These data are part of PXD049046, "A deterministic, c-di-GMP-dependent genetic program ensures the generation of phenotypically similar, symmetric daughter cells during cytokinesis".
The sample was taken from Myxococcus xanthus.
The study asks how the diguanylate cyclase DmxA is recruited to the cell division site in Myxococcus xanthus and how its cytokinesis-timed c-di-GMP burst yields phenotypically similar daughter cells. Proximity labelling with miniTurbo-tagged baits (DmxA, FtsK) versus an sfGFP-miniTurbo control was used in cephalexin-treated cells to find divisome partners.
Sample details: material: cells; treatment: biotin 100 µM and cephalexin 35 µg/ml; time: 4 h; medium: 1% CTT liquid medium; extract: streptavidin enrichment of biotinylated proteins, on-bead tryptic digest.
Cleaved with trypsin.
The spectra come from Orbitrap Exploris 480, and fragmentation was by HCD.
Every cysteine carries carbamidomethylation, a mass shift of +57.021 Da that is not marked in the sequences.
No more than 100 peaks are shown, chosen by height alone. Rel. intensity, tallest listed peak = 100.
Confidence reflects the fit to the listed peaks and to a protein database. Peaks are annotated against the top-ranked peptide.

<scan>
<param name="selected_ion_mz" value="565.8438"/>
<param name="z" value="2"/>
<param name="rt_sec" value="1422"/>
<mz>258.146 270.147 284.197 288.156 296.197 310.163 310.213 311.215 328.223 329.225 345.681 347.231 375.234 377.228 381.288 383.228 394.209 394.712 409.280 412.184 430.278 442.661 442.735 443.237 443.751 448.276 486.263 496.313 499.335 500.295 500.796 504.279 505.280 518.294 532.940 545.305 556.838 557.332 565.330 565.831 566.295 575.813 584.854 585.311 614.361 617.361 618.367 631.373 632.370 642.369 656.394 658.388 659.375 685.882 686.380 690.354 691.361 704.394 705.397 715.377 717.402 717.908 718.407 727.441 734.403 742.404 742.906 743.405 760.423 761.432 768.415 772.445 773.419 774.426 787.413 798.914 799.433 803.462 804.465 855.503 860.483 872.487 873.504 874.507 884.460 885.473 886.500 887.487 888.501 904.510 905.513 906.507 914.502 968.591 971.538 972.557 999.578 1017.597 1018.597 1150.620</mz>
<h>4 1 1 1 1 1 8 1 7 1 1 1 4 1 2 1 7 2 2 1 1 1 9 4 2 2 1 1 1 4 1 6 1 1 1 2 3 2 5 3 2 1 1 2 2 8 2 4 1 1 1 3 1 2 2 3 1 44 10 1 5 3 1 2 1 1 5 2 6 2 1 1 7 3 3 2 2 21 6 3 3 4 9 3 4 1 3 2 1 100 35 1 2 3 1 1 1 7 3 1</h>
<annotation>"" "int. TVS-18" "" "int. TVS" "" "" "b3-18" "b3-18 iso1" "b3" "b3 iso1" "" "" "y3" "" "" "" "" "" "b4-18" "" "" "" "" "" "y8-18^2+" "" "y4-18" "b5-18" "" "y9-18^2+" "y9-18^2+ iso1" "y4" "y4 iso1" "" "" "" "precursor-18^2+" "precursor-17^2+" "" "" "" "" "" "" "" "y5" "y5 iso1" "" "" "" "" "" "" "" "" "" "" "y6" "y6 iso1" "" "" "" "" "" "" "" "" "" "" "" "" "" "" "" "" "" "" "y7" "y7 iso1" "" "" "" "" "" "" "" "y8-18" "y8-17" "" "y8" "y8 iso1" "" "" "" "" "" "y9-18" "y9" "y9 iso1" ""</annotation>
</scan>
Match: IITVSLETVR
Chance of being right: 99%
Modifications: none
Elemental formula: C50H91N13O16
Calculated mass: 1129.6707 Da
Error: +2.1 ppm
Intensity explained: 63%
Bonds covered: 7 of 9
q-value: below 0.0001
From protein: Restriction/modification enzyme (MXAN_1808, Q1DBB9)
Observed mass: 1129.673 Da
Order taken from the database: T8-R10
Probably co-isolated: TGVLEIETIR, 2+, precursor 565.83. Ions: 258.15 -> b3; 518.29 -> y4; 631.37 -> y5; 760.42 -> y6; 873.50 -> y7